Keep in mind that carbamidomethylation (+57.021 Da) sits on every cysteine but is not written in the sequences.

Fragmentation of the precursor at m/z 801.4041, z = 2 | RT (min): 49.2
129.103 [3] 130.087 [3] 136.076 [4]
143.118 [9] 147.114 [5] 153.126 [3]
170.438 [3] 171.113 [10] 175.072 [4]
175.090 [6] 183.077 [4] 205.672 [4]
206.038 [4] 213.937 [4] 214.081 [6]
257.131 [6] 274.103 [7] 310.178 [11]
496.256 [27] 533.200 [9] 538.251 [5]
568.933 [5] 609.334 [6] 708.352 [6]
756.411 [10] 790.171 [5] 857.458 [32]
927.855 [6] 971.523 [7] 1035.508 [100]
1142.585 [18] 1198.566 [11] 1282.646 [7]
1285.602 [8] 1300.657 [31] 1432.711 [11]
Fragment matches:
y(1)+	147.11
y(2)+	310.18
y(3)+	496.26
y(4)+	609.33
y(5)+	756.41
y(6)+	857.46
y(9)+	1142.59
y(11)+	1300.66
b(2)+	171.11
y(1)-H2O+	129.10
y(1)-NH3+	130.09
y(11)-H2O+	1282.65
a(2)+	143.12
int. TGD	274.10
immonium Y	136.08
Ranked matches:
1) VAMGTGDITFLWYK, probability 99%
Modified residues: none
Chemical formula: C76H112N16O20S
Precursor mass error: -1.4 ppm
Explained intensity: 46%
From protein: Fc receptor-like protein 1 (FCRL1, Q96LA6)
Residues: 136-149
Protein's organism: Homo sapiens

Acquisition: In terms of species, the sample is from Homo sapiens. Fragmentation mode: HCD.